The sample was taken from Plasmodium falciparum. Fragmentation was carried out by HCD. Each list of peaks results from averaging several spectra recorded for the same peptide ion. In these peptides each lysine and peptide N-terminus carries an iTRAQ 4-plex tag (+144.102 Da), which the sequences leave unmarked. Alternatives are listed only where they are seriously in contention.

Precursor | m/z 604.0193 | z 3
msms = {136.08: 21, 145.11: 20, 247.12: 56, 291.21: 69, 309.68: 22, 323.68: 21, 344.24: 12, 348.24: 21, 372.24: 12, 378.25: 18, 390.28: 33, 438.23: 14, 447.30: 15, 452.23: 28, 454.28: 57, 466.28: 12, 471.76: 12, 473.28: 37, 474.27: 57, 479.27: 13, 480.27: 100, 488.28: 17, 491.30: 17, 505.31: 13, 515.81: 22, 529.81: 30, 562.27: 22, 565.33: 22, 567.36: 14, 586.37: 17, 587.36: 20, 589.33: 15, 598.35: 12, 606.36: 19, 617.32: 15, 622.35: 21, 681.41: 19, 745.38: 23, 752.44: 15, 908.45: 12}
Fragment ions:
  291.21 y1
  454.28 y2
  567.36 y3
  681.41 y4
  752.44 y5
  480.27 b6 2+
  529.81 b7 2+
  565.33 b8 2+
  622.35 b9 2+
  471.76 b6-NH3 2+
  598.35 precursor-NH3 3+
  136.08 immonium Y
  145.11 cleaved tag
Matches:
1) EKLGENVANIYK: 99%
Modified residues: only the fixed ones; Molecular formula: C73[13C]9H136N19[15N]3O23; Residues whose order the peaks leave open: E1-N6